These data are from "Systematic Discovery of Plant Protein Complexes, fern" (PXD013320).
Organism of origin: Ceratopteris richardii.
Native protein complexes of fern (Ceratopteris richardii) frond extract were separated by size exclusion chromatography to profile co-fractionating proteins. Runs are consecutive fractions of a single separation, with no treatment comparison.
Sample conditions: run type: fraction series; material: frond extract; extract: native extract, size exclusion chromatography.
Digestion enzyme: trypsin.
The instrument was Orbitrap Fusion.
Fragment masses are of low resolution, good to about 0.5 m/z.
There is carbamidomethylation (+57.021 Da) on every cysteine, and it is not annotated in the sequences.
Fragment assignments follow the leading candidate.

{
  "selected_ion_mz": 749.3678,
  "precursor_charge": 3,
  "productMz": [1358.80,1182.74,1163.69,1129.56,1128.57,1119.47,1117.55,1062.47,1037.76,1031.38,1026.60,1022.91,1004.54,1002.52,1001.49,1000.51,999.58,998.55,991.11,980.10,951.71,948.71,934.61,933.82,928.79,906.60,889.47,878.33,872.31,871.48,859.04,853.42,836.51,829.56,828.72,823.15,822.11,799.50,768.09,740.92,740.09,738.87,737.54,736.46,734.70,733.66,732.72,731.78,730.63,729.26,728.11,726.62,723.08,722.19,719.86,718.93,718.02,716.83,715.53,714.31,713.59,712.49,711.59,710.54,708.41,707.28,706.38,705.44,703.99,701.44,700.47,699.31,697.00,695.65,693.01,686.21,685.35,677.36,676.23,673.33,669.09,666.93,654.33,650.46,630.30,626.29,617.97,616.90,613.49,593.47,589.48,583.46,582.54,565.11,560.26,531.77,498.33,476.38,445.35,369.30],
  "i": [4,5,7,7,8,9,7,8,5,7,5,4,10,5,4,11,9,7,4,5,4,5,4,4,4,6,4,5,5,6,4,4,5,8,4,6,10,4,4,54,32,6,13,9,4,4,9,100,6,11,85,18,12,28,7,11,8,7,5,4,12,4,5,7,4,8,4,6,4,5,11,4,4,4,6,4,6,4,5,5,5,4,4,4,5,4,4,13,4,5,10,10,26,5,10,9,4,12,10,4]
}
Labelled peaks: {"476.38": "y4+", "589.48": "y5+ +I", "726.62": "y6+ +H", "889.47": "y7+ +Y", "1004.54": "y8+ +D", "1117.55": "y9+ +I", "1358.80": "y11+ +QL", "822.11": "y13++ +HM[+15.9949]", "700.47": "y17+++", "829.56": "b13++", "998.55": "b8-H2O+", "999.58": "y16++ or b8-NH3+"}
Best candidate: M[+15.9949]TNQLHM[+15.9949]QLIDYHIGMLR - almost certain
Modified residues: oxidation on M1 and oxidation on M7; Error: +0.4 ppm; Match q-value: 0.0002; Observed mass: 2245.082 Da; Residues the ladder does not order: T2-L5, H6-M7, Q8-L9, G15-R18